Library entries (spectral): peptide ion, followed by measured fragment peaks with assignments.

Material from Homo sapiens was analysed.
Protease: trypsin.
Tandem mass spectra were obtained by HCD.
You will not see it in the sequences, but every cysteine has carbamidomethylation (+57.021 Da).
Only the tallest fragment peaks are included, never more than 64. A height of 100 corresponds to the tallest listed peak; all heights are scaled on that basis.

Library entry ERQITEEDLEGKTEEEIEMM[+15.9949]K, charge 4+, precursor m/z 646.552
129.103 71 y_1-H2O
147.113 18 y_1
169.134 39
186.124 24 internal GK
187.072 16 internal EG
197.129 34 internal IT-H2O
201.124 24
215.139 14 internal IT
231.098 26 internal TE
241.082 20 internal EE-H2O
241.148 15
243.134 17 internal LE
245.077 16 internal ED
259.092 14 internal EE
273.030 15
294.148 28 y_2
305.670 22 b_5-H2O 2+
315.040 19
361.189 18 y_3-CH4SO
396.200 13 b_3-H2O
414.211 32 b_3
425.189 38 y_3
444.175 14
471.987 16
490.234 16 y_4-CH4SO
496.994 31
499.301 26 a_4
501.232 15 b_8 2+
509.288 20 b_4-H2O
527.297 72 b_4
545.260 13
554.232 52 y_4
610.331 39 b_5-H2O
613.650 73
628.343 50 b_5
638.809 14 y_11-CH4SO 2+
667.317 31 y_5
670.809 59 y_11 2+
674.298 14
694.325 18
703.330 15 y_12-CH4SO 2+
717.397 35
726.323 36 y_12-H2O 2+
735.329 48 y_12 2+
739.376 16 b_6-H2O
757.385 70 b_6
766.375 19
787.389 16
791.872 28 y_13 2+
796.358 16 y_6
817.386 19 y_14-CH4SO 2+
848.432 35
849.392 40 y_14 2+
871.444 76
886.428 27 b_7
913.906 13 y_15 2+
919.969 15
925.401 16 y_7
977.472 27
983.445 15 b_8-H2O
1001.456 100 b_8
1091.492 15 y_9-CH4SO
1155.492 24 y_9
1403.650 25
Assignment confidence: fairly confident, 90%
Also possible: ERQITEEDLEGKTEEEIEM[+15.9949]MK, doubtful, 5%

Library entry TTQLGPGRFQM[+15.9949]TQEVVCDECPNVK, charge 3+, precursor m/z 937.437
101.071 80 Q immonium
110.072 17
119.081 5
120.081 12 F immonium
129.066 22
129.102 55 y_1-H2O
130.086 30 y_1-NH3
133.043 12 C(cam) immonium
136.076 29
141.066 6
147.113 13 y_1
157.097 15
159.076 5
167.081 15
175.107 13 a_2
175.119 17
185.092 50 b_2-H2O
197.128 12
201.123 12
203.102 13 b_2
212.103 50 internal PN
214.154 6 internal QL-CO
230.113 24 internal TQ
240.098 6 internal QE-H2O
242.149 13 internal QL
246.181 15 y_2
258.108 5 internal QE
269.123 10
276.065 12 internal CD
311.171 34 internal PNV
313.150 53 b_3-H2O
322.186 22
331.160 29 b_3
343.197 12 y_3-NH3
372.134 10 internal CPN
405.107 18 internal CDE
440.251 19 y_4-NH3
444.245 21 b_4
457.276 100 y_4
483.251 6 b_5-H2O
501.267 10 b_5
617.303 22 y_5
682.314 12
686.323 5
733.334 5
746.347 26 y_6
790.365 6
805.384 11
811.441 10 b_8
821.887 20
861.376 23 y_7
873.396 11
884.358 19
1004.373 5 y_8-NH3
1021.401 47 y_8
1086.560 17 b_10
1091.499 6
1120.474 34 y_9
1148.504 12
1152.023 12 y_20-CH4SO 2+
1152.539 5
1184.025 11 y_20 2+
1219.542 13 y_10
1262.578 5
Assignment confidence: confident, 99%

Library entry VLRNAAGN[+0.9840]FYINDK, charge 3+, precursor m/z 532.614
101.072 7
102.056 8
110.072 16
120.082 100 F immonium
122.082 11
129.103 61 y_1-H2O
130.087 26 y_1-NH3
136.076 63 Y immonium
143.119 8
147.113 40 y_1
157.098 6
171.077 8
171.149 8
173.056 6 internal GN[+0.9840]
185.165 13 a_2
187.072 6
187.145 15
199.072 16
201.124 6
204.136 6
213.160 6 b_2
215.140 7
235.109 30 internal N[+0.9840]F-CO
240.134 8
249.161 23 internal YI-CO
262.141 23 y_2
263.104 6 internal N[+0.9840]F
263.679 26
274.120 6
277.155 8 internal YI
277.675 8 b_5 2+
290.683 15
292.131 9
299.197 32
359.157 18 y_3-NH3
369.262 7 b_3
376.184 56 y_3
455.273 7 internal LRNA
458.754 7
483.308 10 b_4
489.269 43 y_4
506.229 7 internal YIND
526.345 10 a_5
554.344 29 b_5
585.276 9
597.385 16 a_6
625.382 24 b_6
652.333 69 y_5
658.870 7
659.360 6
678.349 7
679.348 7
682.405 25 b_7
692.338 7 y_12 2+
708.408 7
744.413 7
748.881 6 y_13 2+
777.422 8
778.421 11
797.429 35 b_8
799.402 18 y_6
800.416 12
944.497 12 b_9
971.451 16 y_8
Assignment confidence: confident, 99%

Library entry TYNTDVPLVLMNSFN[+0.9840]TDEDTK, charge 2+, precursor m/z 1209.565
120.082 20 F immonium
129.103 17 y_1-H2O
130.087 18 y_1-NH3
136.076 32 Y immonium
147.114 19 y_1
183.150 16 internal PL-CO
189.088 13
211.145 43 internal PL
216.099 100 internal NT
231.099 11
237.125 84 a_2
248.162 42 y_2
259.093 15
265.120 70 b_2
278.115 14 internal YN
298.142 12
310.213 45 internal VPL
313.115 15 internal NTD-H2O
331.126 76 internal NTD
332.112 15 internal N[+0.9840]TD
346.179 10
361.152 31 b_3-H2O
363.191 15 y_3
379.164 39 b_3
399.190 17
423.301 10 internal PLVL
430.193 17 internal NTDV
461.206 15
480.212 12 b_4
492.232 34 y_4
494.189 17 internal YNTD
496.206 13
514.211 12
531.231 10
532.206 15
542.194 12
559.217 13
560.208 38
577.229 36 b_5-H2O
578.214 17 b_5-NH3
595.239 86 b_5
596.234 16
631.275 11
649.282 18
658.284 32
659.270 55
676.297 51 b_6-H2O
677.284 94 b_6-NH3
694.307 53 b_6
708.303 19 y_6
885.515 31
912.446 10 y_16 2+
956.249 14
1003.510 13 b_9
1057.438 11 y_9
1171.471 32 y_10
1302.496 40
1403.761 27
1404.746 12
1415.601 64 y_12
1723.803 30
1724.814 88 y_15
1725.796 83
1726.829 17
Assignment confidence: fairly confident, 95%